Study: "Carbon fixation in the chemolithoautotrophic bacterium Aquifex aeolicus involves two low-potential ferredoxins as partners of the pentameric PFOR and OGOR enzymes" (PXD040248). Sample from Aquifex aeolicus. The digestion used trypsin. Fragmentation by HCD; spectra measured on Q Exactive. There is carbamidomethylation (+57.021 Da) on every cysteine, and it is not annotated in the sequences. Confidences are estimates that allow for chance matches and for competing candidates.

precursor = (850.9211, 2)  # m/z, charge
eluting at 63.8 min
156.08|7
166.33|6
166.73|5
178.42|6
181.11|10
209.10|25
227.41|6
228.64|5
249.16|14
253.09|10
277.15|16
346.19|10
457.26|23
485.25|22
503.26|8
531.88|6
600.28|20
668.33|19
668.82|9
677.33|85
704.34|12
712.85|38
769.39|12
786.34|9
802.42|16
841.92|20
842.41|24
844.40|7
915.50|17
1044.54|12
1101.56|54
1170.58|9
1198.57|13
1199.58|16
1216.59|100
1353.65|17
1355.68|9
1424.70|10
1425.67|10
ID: YLAHN(deam)GEINTIQGNR (0.99)
Mods: deamidation on N5 | Chemical formula: C72H113N23O25 | Source protein: Glutamate synthase [NADPH] large chain (gltB, O67512) | Position in protein: 223-237 | Species: Aquifex aeolicus
Fragment matches: 1216.59 -> y11, 677.33 -> y12++, 1101.56 -> y10, 712.85 -> y13++, 209.10 -> internal-AH, 842.41 -> p-NH3++, 457.26 -> a4, 485.25 -> b4, 600.28 -> b5, 841.92 -> p-H2O++, 668.33 -> y12-H2O++, 1353.65 -> y12, 915.50 -> y8, 277.15 -> b2, 802.42 -> y7, 1199.58 -> y11-H2O 13C, 249.16 -> a2, 1198.57 -> y11-H2O, 769.39 -> y14++, 704.34 -> y13-NH3++, 1044.54 -> y9, 346.19 -> y3, 253.09 -> internal-HN(deam), 181.11 -> internal-AH-CO, 786.34 -> b7, 668.82 -> y12-NH3++